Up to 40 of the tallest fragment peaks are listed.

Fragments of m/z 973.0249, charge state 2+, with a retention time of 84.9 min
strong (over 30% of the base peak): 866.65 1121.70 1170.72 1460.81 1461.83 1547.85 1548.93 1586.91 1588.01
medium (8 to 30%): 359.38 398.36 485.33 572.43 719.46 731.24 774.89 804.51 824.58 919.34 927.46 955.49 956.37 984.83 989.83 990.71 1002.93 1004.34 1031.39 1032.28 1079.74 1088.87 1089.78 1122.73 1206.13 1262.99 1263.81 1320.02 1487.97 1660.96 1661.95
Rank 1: [+57.0215]-NLISPELGVVFFNVPDK - 0.70 / other - 0.30
Annotation: 1547.85 (y14) | 1460.81 (y13) | 1548.93 (y14 iso1) | 1586.91 (b14) | 866.65 (y7) | 1461.83 (y13 iso1) | 1121.70 (y10) | 1588.01 (b14 iso1) | 1660.96 (y15) | 1079.74 (b10) | 359.38 (y3) | 1122.73 (y10 iso1) | 485.33 (b4) | 398.36 (b3) | 1661.95 (y15 iso1) | 731.24 (y13++) | 824.58 (b7) | 719.46 (y6) | 1487.97 (b13) | 572.43 (y5)

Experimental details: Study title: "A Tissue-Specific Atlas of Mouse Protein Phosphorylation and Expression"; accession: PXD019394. The sample is from Mus musculus. Recorded for this sample: run type: fraction series; material: brain; extract: whole proteome, in-gel tryptic digest; fraction: 1. Digestion protease: trypsin. For these measurements the instrument was LTQ Orbitrap and fragmentation was done by CID. Fragment masses are of low resolution, good to about 0.5 m/z.